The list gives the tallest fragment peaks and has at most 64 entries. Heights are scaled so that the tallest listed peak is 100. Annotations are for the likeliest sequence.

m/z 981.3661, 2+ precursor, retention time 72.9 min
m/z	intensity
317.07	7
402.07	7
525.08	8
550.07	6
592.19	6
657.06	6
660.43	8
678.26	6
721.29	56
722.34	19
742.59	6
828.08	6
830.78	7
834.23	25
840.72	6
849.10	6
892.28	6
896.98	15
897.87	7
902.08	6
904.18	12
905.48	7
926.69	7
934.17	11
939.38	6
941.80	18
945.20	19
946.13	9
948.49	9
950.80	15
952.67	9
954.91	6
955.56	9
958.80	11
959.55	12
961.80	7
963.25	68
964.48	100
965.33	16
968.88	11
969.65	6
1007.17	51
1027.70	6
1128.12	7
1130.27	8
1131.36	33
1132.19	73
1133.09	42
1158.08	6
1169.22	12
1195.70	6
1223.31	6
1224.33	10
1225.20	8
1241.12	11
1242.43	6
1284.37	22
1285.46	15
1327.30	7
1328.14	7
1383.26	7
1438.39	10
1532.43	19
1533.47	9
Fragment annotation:
525.08 y5
721.29 y7 +PV
834.23 y8 +L
1169.22 y11 +GEC[+45.9877]
1284.37 y12 +D
1383.26 y13 +V
1532.43 y14 +C[+45.9877]
317.07 b3 +SND
678.26 b6 +IC[+45.9877]V
1128.12 b10
1241.12 b11 +L
1223.31 b11-H2O
1224.33 b11-NH3
402.07 a4
722.34 y7 iso1
1225.20 b11-NH3 iso1
1285.46 y12 iso1
1533.47 y14 iso1
Leading candidate: SNDIC[+45.9877]VDGEC[+45.9877]LPVGC[+45.9877]DGK (confidence 90%)
PTMs: methylthio (MMTS) blocking on C5, methylthio (MMTS) blocking on C10 and methylthio (MMTS) blocking on C15; Elemental formula: C75H124N20O29S6; Calculated mass: 1960.7167 Da; Mass error: +0.5 ppm; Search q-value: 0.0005; Protein match: Papilin (mig-6, O76840); Position in protein: 186-203; Protein's organism: Caenorhabditis elegans; Measured neutral mass: 1960.718 Da; Stretches of unproven order: S1-D3, G8-C10, P12-V13, G14-K18

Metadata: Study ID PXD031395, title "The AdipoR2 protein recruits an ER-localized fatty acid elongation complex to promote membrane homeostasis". The study's record names Caenorhabditis elegans and Homo sapiens. Recorded for this sample: material: whole worms; extract: anti-HA immunoprecipitate; method: Orbitrap Fusion, CID ion trap. Protease for the digest: trypsin. Fragmentation used: CID. Fragment tolerance: 0.5 m/z.